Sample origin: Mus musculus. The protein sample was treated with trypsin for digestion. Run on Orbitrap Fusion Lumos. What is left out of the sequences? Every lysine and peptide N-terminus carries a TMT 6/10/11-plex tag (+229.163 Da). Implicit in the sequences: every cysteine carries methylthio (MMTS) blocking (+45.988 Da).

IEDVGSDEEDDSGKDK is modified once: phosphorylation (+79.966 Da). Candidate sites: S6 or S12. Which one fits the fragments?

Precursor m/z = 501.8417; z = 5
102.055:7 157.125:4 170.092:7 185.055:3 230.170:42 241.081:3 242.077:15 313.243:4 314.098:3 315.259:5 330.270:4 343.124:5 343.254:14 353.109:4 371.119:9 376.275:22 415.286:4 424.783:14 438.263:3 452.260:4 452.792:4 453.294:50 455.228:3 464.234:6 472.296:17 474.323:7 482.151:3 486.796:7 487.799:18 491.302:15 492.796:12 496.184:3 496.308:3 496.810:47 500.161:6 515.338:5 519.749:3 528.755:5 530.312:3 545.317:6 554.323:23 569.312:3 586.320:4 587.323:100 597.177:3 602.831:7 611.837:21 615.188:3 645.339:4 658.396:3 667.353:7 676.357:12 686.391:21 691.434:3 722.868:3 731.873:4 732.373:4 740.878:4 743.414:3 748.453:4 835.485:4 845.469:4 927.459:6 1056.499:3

The location is S6: IEDVGS(ph)DEEDDSGKDK. With the modification on S6 there is a fit to y5^2+ at 496.810, y6^2+ at 554.323 and y7^2+ at 611.837; with it on S12 there is not.

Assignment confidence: 99%
Interpreted peaks:
- imm. E, 102.055
- intact tag, 230.170
- a1, 315.259
- b1, 343.254
- y1, 376.275
- int(GK), 415.286
- y3^2+, 424.783
- y4^2+, 453.294
- b2, 472.296
- y2, 491.302
- y5^2+, 496.810
- int(GKD), 530.312
- y6-H2O^2+, 545.317
- y6^2+, 554.323
- b3-H2O, 569.312
- b3, 587.323
- y7-H2O^2+, 602.831
- y7^2+, 611.837
- a4, 658.396
- y8-H2O^2+, 667.353
- y8^2+, 676.357
- b4, 686.391
- y9-H2O^2+, 731.873
- y9-H2O^2+ M+1, 732.373
- y9^2+, 740.878
- b5, 743.414
- b7-H3PO4, 927.459
- b8-H3PO4, 1056.499